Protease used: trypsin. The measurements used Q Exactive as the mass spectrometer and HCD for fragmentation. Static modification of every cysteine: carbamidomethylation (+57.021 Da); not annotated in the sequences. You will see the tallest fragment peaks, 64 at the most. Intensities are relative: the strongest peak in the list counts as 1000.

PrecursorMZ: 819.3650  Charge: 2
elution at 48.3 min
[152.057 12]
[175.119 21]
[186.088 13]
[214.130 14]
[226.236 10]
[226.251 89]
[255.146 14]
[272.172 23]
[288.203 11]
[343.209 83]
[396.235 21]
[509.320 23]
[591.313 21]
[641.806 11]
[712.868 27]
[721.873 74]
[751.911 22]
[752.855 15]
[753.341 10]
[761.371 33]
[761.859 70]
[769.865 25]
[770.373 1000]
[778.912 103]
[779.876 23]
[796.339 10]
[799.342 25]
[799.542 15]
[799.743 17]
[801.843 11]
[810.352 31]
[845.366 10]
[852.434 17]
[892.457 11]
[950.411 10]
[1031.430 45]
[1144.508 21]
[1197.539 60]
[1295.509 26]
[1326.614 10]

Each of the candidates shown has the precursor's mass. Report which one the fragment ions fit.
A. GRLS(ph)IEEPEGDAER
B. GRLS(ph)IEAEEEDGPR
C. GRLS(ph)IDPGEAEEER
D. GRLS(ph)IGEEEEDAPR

Pick D, GRLS(ph)IGEEEEDAPR. The b and y ions that match come to 4 for A, 5 for B, 4 for C and 8 for D.

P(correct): 99%
What each peak is: y1 (175.119), b2 (214.130), y2-NH3 (255.146), y2 (272.172), y3 (343.209), b4-H3PO4 (396.235), b5-H3PO4 (509.320), p-H3PO4++ (770.373), p-H2O++ (810.352), y7 (845.366), y9 (1031.430), y10 (1144.508), b11-H3PO4 (1197.539), b11 (1295.509), y12-H3PO4 (1326.614)